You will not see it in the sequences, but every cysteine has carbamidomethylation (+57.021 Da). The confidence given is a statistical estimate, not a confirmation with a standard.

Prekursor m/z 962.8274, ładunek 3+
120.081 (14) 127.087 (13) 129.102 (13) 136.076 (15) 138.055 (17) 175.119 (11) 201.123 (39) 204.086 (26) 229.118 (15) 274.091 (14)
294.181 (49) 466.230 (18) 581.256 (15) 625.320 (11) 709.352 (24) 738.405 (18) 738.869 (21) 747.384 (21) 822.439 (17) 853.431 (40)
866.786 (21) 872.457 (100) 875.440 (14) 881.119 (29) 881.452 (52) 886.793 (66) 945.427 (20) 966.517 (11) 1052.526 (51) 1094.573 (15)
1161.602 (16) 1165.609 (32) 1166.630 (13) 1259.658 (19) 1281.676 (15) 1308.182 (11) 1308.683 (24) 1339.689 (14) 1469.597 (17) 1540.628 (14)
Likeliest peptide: DLPPDTTLLDLQNNK[+43.0058]ITEIKDGDFK
Est. probability: 30%
Observed mass: 2885.460 Da
Annotated peaks:
294.181 → y2
466.230 → y4
581.256 → y5
709.352 → y6
822.439 → y7
1052.526 → y9
1165.609 → y10
886.793 → y23³⁺
229.118 → b2
853.431 → b8
966.517 → b9
129.102 → y1-H2O
201.123 → a2
625.320 → int PPDTTL
120.081 → F immonium

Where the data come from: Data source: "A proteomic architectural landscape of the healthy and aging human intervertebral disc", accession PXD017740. Sample origin: Homo sapiens. Recorded for this sample: material: intervertebral disc; extract: 4M guanidine hydrochloride extract, tryptic peptides; fraction: high pH reversed-phase fraction 2. Protease used: trypsin. Acquired on Orbitrap Fusion Lumos with HCD.